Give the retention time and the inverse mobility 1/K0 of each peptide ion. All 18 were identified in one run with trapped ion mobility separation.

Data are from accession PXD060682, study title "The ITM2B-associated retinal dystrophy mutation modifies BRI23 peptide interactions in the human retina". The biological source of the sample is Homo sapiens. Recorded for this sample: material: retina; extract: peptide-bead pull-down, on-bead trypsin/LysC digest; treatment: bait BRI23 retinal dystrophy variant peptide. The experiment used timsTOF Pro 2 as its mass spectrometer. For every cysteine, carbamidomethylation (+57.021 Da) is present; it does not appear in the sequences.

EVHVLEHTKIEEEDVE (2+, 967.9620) RT 17.1 min; 1/K0 = 1.176
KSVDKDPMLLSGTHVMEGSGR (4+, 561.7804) RT 19.2 min; 1/K0 = 0.912
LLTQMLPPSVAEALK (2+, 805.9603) RT 41.4 min; 1/K0 = 1.120
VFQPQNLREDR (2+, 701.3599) RT 14.7 min; 1/K0 = 1.015
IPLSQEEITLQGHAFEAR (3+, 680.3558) RT 30.9 min; 1/K0 = 0.972
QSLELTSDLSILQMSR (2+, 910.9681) RT 40.0 min; 1/K0 = 1.154
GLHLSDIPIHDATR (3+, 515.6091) RT 24.1 min; 1/K0 = 0.838
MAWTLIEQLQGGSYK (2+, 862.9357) RT 40.6 min; 1/K0 = 1.119
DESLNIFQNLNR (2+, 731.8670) RT 36.3 min; 1/K0 = 1.006
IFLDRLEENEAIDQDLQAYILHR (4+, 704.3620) RT 41.7 min; 1/K0 = 0.944
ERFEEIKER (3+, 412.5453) RT 9.2 min; 1/K0 = 0.749
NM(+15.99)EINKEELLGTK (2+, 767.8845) RT 22.1 min; 1/K0 = 1.091
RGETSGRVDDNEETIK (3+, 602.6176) RT 6.9 min; 1/K0 = 0.854
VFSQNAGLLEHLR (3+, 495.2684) RT 28.6 min; 1/K0 = 0.823
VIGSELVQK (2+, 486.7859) RT 15.9 min; 1/K0 = 0.806
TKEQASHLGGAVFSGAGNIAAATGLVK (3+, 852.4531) RT 32.9 min; 1/K0 = 1.189
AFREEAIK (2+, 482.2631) RT 9.4 min; 1/K0 = 0.859
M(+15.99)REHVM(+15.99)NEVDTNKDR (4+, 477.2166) RT 7.7 min; 1/K0 = 0.799